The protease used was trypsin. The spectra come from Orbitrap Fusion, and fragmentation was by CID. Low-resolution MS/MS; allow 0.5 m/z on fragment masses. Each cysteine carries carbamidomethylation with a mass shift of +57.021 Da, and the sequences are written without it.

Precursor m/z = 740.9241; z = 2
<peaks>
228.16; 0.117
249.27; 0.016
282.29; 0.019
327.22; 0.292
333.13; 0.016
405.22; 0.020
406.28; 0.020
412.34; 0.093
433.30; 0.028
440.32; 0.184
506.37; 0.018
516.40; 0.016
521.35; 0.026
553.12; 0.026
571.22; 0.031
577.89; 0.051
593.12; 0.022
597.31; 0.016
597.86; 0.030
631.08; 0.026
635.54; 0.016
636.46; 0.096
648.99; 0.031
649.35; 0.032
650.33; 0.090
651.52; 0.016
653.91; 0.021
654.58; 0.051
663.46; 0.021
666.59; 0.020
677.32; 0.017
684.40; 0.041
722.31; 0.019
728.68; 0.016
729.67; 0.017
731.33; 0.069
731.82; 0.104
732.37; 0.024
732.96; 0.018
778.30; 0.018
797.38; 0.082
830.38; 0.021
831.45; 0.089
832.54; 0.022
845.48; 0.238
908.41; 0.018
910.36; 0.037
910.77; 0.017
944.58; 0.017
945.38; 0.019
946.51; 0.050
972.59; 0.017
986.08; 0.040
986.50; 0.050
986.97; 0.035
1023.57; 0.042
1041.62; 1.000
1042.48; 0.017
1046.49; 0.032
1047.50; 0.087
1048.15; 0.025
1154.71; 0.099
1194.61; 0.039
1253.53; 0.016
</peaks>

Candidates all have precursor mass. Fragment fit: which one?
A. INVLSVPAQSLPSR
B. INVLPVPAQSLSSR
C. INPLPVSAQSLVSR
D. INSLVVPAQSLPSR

INVLPVPAQSLSSR, candidate B. Matched b and y ions per candidate: 9 for A, 13 for B, 4 for C and 3 for D.

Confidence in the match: 99%
Peaks accounted for: y8 at 845.48 | y10 at 1041.62 | y10++ at 521.35 | y11 at 1154.71 | y11++ at 577.89 | y13++ at 684.40 | b2 at 228.16 | b3 at 327.22 | b4 at 440.32 | b6 at 636.46 | y7-NH3 at 731.33 | y10-H2O at 1023.57 | a4 at 412.34 | p-H2O++ at 731.82 | y10 13C at 1042.48